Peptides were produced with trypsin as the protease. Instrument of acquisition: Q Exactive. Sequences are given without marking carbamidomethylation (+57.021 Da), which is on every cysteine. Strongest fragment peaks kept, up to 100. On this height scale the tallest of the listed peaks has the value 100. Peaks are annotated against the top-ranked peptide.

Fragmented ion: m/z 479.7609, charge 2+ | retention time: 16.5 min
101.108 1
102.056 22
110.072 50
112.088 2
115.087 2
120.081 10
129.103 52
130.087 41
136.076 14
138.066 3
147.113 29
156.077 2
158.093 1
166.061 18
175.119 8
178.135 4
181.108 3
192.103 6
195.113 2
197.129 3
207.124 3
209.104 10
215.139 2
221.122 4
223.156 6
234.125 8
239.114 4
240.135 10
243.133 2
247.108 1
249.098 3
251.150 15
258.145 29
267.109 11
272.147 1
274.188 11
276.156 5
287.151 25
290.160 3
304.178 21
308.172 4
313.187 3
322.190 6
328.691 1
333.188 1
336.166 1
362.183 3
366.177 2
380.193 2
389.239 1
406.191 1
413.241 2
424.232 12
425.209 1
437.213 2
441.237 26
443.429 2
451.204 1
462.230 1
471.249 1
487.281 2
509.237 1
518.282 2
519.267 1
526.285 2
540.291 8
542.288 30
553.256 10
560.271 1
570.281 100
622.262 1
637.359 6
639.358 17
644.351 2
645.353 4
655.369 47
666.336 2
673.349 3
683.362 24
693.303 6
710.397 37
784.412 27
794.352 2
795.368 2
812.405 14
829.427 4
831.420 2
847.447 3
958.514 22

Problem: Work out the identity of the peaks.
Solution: 101.108: imm K | 102.056: imm E | 110.072: imm H | 112.088: imm R-NH3 | 120.081: imm F | 129.103: y1-H2O+ | 130.087: y1-NH3+ | 147.113: y1+ | 215.139: internal-EI-CO | 239.114: internal-HE-CO | 243.133: internal-EI | 249.098: internal-HE-H2O | 258.145: y2-H2O+ | 267.109: internal-HE | 276.156: y2+ | 287.151: b2-NH3+ | 304.178: b2+ | 362.183: internal-HEI-H2O | 380.193: internal-HEI | 389.239: y3+ | 413.241: a3+ | 441.237: b3+ | 471.249: p-NH3++ | 509.237: internal-HEIE | 518.282: y4+ | 542.288: a4+ | 553.256: b4-NH3+ | 570.281: b4+ | 655.369: a5+ | 666.336: b5-NH3+ | 683.362: b5+ | 784.412: a6+ | 812.405: b6+ | 958.514: p+

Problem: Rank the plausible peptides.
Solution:
1. FRHEIEK (prob. 99%)

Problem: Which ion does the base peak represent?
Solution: mz=570.281; ion=b4+; description=the first 4 residues (FRHE), charge 1+

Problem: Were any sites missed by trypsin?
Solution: Missed cleavages: 1; C-terminal to R2.